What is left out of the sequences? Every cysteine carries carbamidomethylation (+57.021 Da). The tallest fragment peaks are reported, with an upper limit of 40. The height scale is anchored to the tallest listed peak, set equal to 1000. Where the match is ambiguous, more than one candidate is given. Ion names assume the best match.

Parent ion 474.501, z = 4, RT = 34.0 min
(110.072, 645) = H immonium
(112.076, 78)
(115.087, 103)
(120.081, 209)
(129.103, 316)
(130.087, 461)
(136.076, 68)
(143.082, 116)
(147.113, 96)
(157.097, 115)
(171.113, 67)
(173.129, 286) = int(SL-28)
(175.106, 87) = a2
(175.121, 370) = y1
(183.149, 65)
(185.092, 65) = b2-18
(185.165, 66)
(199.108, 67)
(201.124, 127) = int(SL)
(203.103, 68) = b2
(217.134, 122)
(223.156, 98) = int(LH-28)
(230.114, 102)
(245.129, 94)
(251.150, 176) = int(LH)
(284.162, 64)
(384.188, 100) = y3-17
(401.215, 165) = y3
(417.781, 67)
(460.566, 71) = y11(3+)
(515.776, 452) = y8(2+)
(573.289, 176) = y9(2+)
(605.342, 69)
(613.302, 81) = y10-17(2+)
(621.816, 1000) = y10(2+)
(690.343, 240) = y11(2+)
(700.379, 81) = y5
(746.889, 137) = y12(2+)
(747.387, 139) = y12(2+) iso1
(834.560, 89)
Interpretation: TTSLLHPDSSRWIPER
Chance of being right: 0.99
Next best: none found
Monoisotopic mass: 1893.9697 Da; Explained intensity: 65%; Backbone bonds with an ion: 9 of 15; Precursor neutral mass: 1893.975 Da

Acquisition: Sample conditions: run type: standard. The peptide ions were fragmented by HCD. The sample consists of synthetic peptides.